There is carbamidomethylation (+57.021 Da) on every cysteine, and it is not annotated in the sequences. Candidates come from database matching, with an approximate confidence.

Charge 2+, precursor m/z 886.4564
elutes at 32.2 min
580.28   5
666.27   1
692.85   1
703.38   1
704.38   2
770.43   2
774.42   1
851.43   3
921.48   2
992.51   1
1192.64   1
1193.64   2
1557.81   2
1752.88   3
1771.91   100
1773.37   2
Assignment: VDDHISIAFAGLTADAR
Match confidence: good
PTMs: none | Molecular formula: C77H122N22O26 | Taxon: Phytophthora nicotianae | Precursor neutral mass: 1770.898 Da | Stretches of unproven order: V1-D2, D3-I5, S6-I7, G11-R17
Peaks accounted for:
y(7): 703.38
y(8): 774.42
y(9): 921.48
y(10): 992.51
y(12): 1192.64
y(15): 1557.81
b(5): 580.28
b(8): 851.43
parent: 1771.91
y(12) 13C: 1193.64

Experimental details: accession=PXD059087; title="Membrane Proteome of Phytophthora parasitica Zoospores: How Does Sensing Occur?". The biological material was derived from Phytophthora nicotianae. Conditions of this sample: material: zoospore flagella membrane fraction; time: zoospore stage; medium: V8 liquid medium, then 2% water agar for 7 days, zoospores released in water; extract: membrane-enriched (Mem-PER), SDS-PAGE gel band in-gel tryptic digest. The peptides come from proteins digested with trypsin. Run on timsTOF Pro.